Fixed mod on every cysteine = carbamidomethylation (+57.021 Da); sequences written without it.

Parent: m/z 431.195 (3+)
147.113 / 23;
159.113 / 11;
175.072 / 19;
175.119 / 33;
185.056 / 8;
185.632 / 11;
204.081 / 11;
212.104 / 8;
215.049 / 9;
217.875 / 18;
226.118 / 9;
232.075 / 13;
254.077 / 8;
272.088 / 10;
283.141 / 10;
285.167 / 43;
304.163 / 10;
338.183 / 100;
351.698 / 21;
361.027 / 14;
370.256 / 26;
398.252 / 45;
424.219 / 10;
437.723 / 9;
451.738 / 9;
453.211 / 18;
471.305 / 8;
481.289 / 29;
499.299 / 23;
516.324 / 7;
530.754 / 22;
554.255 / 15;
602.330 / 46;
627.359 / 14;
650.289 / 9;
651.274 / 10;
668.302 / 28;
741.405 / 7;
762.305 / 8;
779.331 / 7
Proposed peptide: ACADGDLREER
Posterior probability: 0.99
Calculated mass: 1290.5623 Da | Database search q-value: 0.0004 | Protein match: Malonate--CoA ligase ACSF3, mitochondrial (ACSF3, Q58DN7) | Position in protein: 88-98 | Organism: Bos taurus | Measured neutral mass: 1290.563 Da | Stretches of unproven order: A1-C2, A3-D4, G5-D6, L7-E9
Fragment annotation:
y1+ 175.119
y2+ 304.163
y5++ 351.698
y7++ 437.723
y9++ 530.754
b2+ 232.075
a2+ 204.081

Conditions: Source organism: Bos taurus. Conditions of this sample: material: anterior pituitary; treatment: high plane of nutrition; time: 21 weeks of age. Protein cleavage by trypsin. Note that the data were acquired on Q Exactive HF with HCD fragmentation.